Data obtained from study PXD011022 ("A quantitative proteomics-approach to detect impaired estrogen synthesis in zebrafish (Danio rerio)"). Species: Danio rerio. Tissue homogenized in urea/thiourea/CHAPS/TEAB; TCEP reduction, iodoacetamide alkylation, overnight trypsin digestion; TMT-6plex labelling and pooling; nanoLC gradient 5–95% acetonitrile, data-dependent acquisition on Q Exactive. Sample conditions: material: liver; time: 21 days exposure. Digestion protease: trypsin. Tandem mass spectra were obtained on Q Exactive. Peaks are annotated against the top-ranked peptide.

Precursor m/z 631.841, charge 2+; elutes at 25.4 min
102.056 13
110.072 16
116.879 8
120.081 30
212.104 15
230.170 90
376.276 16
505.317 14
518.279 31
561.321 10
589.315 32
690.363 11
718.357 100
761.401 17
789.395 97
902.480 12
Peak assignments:
b5	718.357
b6	789.395
cleaved tag	230.170
b4	589.315
b3	518.279
a6	761.401
imm(E)	102.056
b7	902.480
a5	690.363
a4	561.321
Interpretation: (+229.16)-SSNAEAIQTI
Probability correct: 99%
Modifications: a TMT 6/10/11-plex tag on the N-terminus
Theoretical neutral mass: 1261.6717 Da
Intensity explained: 81%
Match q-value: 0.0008
From protein: chymotrypsin (ctrb.1, Q7SX97)
Residues: 92-101
Protein's organism: Danio rerio
Residues whose order the peaks leave open: S1-N3, Q8-I10